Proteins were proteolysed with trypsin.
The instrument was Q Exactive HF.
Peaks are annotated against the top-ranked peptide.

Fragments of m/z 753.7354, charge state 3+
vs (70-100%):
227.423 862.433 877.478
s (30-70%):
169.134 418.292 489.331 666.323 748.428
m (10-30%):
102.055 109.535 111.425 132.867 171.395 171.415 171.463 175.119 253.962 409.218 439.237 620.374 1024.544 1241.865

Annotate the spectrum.
102.055: Imm-E, 175.119: y1, 409.218: y3, 418.292: b1, 489.331: b2, 620.374: b3, 666.323: y6, 748.428: b4, 862.433: y8, 877.478: b5, 1024.544: b6

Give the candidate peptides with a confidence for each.
(+304.21)-LAMQEFM(+15.99)ILPVGAESFR - very likely, 90%

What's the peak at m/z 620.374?
The signal at m/z 620.374 corresponds to b3, namely the first 3 residues (LAM), charge 1+.

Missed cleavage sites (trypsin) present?
No.

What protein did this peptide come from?
phosphopyruvate hydratase (A0A8C2QQY2), residues 245 to 261; number of other genes with the same peptide: 4.

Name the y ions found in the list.
y1, y3, y6 and y8.